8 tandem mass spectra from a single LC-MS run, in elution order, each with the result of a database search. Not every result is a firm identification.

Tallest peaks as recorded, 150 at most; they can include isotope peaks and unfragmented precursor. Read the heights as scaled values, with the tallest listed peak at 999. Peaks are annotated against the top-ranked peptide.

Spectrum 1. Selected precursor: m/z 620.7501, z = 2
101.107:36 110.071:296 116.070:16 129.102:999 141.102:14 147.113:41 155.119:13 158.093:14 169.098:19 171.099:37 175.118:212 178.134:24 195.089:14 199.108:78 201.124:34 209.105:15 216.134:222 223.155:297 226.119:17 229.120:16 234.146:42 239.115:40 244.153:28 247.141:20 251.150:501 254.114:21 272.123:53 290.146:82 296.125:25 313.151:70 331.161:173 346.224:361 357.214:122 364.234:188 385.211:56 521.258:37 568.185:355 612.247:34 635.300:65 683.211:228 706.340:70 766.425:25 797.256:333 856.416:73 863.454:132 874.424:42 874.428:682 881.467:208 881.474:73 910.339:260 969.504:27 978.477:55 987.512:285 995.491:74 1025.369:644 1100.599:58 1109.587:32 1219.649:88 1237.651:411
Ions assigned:
y8 1025.369
y4 568.185
y6 797.256
y7 910.339
y5 683.211
b2 216.134
y1 175.118
b3 331.161
internal KDL 357.214
y2 290.146
b2-NH3 199.108
b3-H2O 313.151
Imm-K 101.107
y1-NH3 158.093
Candidate sequences:
1) SKDLNN(deam)C(mmts)EDR (confidence 0.99)
Modified residues: deamidation on N6 and methylthio (MMTS) blocking on C7
Mass error: -0.3 ppm

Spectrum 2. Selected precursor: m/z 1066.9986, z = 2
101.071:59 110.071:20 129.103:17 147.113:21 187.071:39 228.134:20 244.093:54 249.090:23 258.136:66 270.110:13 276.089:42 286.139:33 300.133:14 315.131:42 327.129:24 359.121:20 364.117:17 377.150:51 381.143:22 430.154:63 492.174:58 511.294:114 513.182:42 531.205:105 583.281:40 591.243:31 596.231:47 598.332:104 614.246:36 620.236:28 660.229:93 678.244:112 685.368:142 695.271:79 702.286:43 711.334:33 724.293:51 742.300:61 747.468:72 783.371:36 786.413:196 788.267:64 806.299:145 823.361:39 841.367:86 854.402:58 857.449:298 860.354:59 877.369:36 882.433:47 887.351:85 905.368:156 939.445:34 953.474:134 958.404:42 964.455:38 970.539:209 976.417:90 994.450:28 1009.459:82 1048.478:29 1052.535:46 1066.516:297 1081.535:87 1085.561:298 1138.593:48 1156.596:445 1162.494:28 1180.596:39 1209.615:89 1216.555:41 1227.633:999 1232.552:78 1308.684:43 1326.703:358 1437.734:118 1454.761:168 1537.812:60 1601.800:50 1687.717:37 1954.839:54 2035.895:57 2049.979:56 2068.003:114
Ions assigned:
y12 1227.633
y11 1156.596
y13 1326.703
y8 857.449
y10 1085.561
y9 970.539
y7 786.413
y14 1454.761
b8 905.368
b7 806.299
y6 685.368
y14-NH3 1437.734
b6 678.244
b5 531.205
y5 598.332
b6-H2O 660.229
y12-H2O 1209.615
b8-CH4SO 841.367
b8-H2O 887.351
b4 430.154
b7-CH4SO 742.300
Imm-Q 101.071
internal QDTM(ox) 492.174
internal DQ 244.093
internal TM(ox)Q 377.150
y15 1601.800
y11-H2O 1138.593
y13-H2O 1308.684
b3 315.131
b9-H2O 958.404
b2 187.071
a8 877.369
b6-CH4SO 614.246
internal TM(ox) 249.090
y1 147.113
internal DQD 359.121
internal QV 228.134
Imm-H 110.071
y1-H2O 129.103
internal DTM(ox) 364.117
Candidate sequences:
1) ADQDTM(ox)QVAADIATSSHVQK picked at isotope +1 (confidence 0.99)
Modified residues: oxidation on M6

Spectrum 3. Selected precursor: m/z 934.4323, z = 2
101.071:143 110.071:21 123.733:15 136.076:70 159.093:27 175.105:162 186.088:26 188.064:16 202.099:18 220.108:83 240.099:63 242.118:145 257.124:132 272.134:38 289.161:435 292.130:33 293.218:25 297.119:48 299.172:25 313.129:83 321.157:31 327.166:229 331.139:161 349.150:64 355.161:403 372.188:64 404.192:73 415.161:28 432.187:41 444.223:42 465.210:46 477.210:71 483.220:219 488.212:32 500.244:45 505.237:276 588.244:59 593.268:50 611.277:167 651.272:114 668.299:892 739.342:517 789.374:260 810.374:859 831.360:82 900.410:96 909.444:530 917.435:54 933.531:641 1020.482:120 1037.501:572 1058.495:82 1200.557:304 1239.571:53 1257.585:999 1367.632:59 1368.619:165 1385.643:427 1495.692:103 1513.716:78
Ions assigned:
y11 1257.585
b7 668.299
y7 810.374
y9 1037.501
y8 909.444
y6 739.342
y2 289.161
y12 1385.643
b4 355.161
b12 1200.557
y4 505.237
a4 327.166
b5 483.220
b6 611.277
y12-NH3 1368.619
Imm-Q 101.071
internal QQ 257.124
y9-NH3 1020.482
b7-NH3 651.272
y13-H2O 1495.692
b10 1058.495
b8 831.360
y13 1513.716
y3 404.192
internal QQGY 477.210
Imm-Y 136.076
internal QGY 349.150
y12-H2O 1367.632
y11-H2O 1239.571
b6-H2O 593.268
b5-H2O 465.210
y2-NH3 272.134
internal YQ 292.130
y4-NH3 488.212
internal QG 186.088
internal GLQ 299.172
Candidate sequences:
1) SD(-h2o)GLQQGYQVAAYTDNR (confidence 0.60)
2) S(-h2o)DGLQQGYQVAAYTDNR (confidence 0.30)

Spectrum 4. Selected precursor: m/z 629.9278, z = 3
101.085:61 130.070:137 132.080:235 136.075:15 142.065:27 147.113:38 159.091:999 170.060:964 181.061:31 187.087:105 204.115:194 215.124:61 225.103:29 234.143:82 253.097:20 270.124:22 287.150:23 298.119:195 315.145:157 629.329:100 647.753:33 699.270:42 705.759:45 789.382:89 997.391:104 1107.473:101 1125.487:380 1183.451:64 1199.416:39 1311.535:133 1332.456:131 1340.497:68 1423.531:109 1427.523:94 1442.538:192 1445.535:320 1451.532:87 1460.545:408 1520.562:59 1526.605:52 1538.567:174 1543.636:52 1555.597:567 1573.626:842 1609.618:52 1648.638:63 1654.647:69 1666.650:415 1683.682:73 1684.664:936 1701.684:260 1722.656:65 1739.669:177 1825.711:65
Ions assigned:
Imm-W 159.091
y15-NH3 1684.664
y14 1573.626
y13 1460.545
y15 1701.684
b2-NH3 298.119
y13-H2O 1442.538
b2 315.145
y12 1311.535
y7 789.382
y2 234.143
y15-H2O 1683.682
y1 147.113
a2 287.150
Candidate sequences:
1) WQIC(mmts)ADAVQPSNQESK with a calcium ion in place of two protons (+37.947 Da) (unlocalised) (confidence 0.40)

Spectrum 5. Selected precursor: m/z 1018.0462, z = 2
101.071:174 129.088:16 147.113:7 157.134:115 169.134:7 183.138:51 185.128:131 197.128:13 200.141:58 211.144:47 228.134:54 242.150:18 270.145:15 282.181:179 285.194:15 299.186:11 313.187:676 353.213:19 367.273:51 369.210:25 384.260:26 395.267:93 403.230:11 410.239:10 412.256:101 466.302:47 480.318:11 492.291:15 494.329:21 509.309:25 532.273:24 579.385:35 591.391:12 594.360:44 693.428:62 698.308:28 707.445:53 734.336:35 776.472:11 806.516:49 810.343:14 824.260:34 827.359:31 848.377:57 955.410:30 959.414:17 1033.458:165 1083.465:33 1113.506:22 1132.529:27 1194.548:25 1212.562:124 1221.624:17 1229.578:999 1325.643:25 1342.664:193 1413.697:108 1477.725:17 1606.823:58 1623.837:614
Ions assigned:
y11 1229.578
b3 313.187
y15 1623.837
y12 1342.664
internal PLA 282.181
Imm-Q 101.071
y9 1033.458
b2 185.128
y11-NH3 1212.562
a2 157.134
y13 1413.697
b4 412.256
internal PLAL 395.267
b7 693.428
y15-NH3 1606.823
internal QV-CO 200.141
y7 848.377
internal QV 228.134
b8 806.516
internal PL 211.144
y6 734.336
y10 1132.529
a4 384.260
b5 509.309
y12-NH3 1325.643
y4 532.273
internal IQ 242.150
y8-NH3 959.414
a3 285.194
internal VP 197.128
internal PLALPV 591.391
y3 403.230
internal VP-CO 169.134
y1 147.113
Candidate sequences:
1) AIQVPLALPVGQNSN(deam)EQQK (confidence 0.90)
2) AIQVPLALPVGQN(deam)SNEQQK (confidence 0.05)
Modified residues: deamidation on N15
Mass error: +1.6 ppm

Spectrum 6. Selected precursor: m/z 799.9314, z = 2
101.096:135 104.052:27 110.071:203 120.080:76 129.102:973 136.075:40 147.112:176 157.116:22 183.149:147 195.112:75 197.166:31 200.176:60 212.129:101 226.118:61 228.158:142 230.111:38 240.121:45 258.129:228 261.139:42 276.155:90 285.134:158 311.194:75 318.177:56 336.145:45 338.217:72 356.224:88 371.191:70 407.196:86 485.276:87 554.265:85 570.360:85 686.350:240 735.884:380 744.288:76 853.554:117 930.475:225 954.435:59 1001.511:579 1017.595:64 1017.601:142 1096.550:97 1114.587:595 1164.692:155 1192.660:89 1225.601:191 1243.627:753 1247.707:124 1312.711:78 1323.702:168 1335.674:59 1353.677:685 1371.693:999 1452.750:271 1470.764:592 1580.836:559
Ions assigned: no assignments
Candidate sequences: unknown

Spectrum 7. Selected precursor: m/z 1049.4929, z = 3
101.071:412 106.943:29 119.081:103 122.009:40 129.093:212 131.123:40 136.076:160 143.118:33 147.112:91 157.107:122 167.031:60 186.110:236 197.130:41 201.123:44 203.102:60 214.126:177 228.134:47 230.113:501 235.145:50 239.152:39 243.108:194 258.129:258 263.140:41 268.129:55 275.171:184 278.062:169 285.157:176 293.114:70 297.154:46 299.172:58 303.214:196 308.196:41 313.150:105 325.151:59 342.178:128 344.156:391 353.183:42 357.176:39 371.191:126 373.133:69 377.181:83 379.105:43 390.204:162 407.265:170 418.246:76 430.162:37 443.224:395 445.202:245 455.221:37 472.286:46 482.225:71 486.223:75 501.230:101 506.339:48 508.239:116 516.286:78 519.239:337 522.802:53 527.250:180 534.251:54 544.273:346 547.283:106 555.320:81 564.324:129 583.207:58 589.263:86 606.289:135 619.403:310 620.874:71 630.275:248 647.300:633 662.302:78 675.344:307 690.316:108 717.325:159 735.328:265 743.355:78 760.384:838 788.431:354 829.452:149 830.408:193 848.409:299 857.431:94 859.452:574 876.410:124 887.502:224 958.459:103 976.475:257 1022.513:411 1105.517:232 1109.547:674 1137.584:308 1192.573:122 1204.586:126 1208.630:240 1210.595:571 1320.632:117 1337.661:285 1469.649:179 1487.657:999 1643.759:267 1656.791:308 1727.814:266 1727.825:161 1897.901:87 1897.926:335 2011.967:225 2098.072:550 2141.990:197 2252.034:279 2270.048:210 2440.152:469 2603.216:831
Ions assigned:
y23 2603.216
y22 2440.152
Imm-Q 101.071
internal TQNV 443.224
internal TQN 344.156
y6 788.431
b5 544.273
y17 1897.926
y9 1137.584
y14 1656.791
y5 675.344
y11 1337.661
y20-H2O 2252.034
y15 1727.814
y12-NH3^2 735.328
b4 445.202
y10 1208.630
y7 887.502
y20 2270.048
y19 2141.990
y2 303.214
b5-NH3 527.250
y12-NH3 1469.649
Imm-Y 136.076
internal QNV 342.178
internal LQE 371.191
y11-NH3 1320.632
b6-NH3 690.316
y4 547.283
b3-H2O 313.150
y1 147.112
internal NVY 377.181
y3 418.246
internal LQEN(deam) 486.223
b2 203.102
internal GLQ 299.172
internal LQE-H2O 353.183
internal N(deam)GIA 357.176
Candidate sequences:
1) TTQNVYGLQEN(deam)GIAGIC(mmts)EASYVIQEDRK (confidence 0.95)
Modified residues: deamidation on N11 and methylthio (MMTS) blocking on C17
Mass error: -4.0 ppm

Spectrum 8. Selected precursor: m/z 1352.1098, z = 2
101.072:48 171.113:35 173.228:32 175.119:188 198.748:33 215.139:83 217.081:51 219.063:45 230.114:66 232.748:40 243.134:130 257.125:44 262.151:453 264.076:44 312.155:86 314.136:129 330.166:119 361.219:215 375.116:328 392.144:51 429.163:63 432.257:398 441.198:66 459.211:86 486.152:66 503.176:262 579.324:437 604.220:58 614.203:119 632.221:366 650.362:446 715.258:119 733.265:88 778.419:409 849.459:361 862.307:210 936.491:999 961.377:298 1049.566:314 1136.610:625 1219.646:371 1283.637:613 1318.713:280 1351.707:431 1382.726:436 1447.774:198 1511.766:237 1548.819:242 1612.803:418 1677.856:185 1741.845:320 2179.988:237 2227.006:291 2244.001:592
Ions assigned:
y9 936.491
y11 1136.610
y12 1283.637
y20 2244.001
y2 262.151
y6 650.362
y5 579.324
y13 1382.726
y15 1612.803
y7 778.419
y4 432.257
y12-CH4SO 1219.646
internal PC(mmts)QQE 632.221
y8 849.459
internal PC(mmts)Q 375.116
y16 1741.845
y10 1049.566
b8 961.377
y20-NH3 2227.006
y13-CH4SO 1318.713
internal PC(mmts)QQ 503.176
y14 1511.766
y3 361.219
y1 175.119
y16-CH4SO 1677.856
b2 243.134
internal SEP 314.136
b3 330.166
internal PC(mmts)QQET 733.265
b3-H2O 312.155
b4 459.211
a2 215.139
b4-H2O 441.198
internal ES 217.081
Imm-Q 101.072
internal QQ 257.125
internal AV 171.113
Candidate sequences:
1) IESEPC(mmts)QQETEVM(ox)SLSAQAFAVSR picked at isotope +1 (confidence 0.99)
Modified residues: methylthio (MMTS) blocking on C6 and oxidation on M13

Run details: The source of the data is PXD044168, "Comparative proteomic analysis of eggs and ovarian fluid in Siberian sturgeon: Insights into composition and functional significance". Sample organism: Acipenser baerii. The digest was prepared with trypsin. What were the spectra measured on? Orbitrap Exploris 480.